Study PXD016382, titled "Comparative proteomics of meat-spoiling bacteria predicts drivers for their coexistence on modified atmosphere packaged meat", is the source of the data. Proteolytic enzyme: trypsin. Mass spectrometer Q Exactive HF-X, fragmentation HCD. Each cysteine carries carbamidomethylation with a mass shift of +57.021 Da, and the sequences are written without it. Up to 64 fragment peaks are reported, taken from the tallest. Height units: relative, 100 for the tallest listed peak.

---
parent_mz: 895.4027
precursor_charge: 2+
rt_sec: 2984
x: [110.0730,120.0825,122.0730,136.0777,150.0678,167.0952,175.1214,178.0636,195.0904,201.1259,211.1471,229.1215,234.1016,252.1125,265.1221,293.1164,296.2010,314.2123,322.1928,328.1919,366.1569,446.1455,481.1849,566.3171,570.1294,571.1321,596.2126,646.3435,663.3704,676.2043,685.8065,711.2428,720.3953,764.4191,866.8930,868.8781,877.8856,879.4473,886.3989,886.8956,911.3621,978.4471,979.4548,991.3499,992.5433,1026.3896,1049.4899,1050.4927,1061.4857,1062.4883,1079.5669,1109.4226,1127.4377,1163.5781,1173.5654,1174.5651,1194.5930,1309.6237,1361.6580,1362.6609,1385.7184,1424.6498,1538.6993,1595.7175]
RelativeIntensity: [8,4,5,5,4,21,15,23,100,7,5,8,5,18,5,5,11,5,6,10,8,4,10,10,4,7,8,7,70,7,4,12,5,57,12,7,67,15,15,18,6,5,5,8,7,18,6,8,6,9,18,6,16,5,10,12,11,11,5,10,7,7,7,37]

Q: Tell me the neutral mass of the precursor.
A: In daltons, 1788.791, from (m/z − 1.00728) × 2.

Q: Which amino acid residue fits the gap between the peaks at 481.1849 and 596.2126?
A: Between the peaks lies a gap of 115.0277, matching aspartate (D), for which the residue mass is 115.0269.

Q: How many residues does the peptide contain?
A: Number of residues: 16.

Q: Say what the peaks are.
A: 175.12 -> y1; 322.19 -> y2; 566.32 -> y4; 663.37 -> y5; 764.42 -> y6; 879.45 -> y7; 1079.57 -> y9; 1194.59 -> y10; 1309.62 -> y11; 1424.65 -> y12; 1538.70 -> y13; 1595.72 -> y14; 866.89 -> y15^2; 195.09 -> b2; 252.11 -> b3; 366.16 -> b4; 481.18 -> b5; 596.21 -> b6; 711.24 -> b7; 911.36 -> b9; 1026.39 -> b10; 1127.44 -> b11; 646.34 -> y5-17; 234.10 -> b3-18; 1109.42 -> b11-18; 167.10 -> a2; 886.40 -> parent-18^2; 886.90 -> parent-17^2; 201.13 -> internal SL; 229.12 -> internal LD; 110.07 -> imm. H; 120.08 -> imm. F

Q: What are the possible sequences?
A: GHGNDDDSLDTPPFFR (confidence 99%)

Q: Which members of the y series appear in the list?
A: y1, y2, y4, y5, y6, y7, y9, y10, y11, y12, y13, y14 and y15.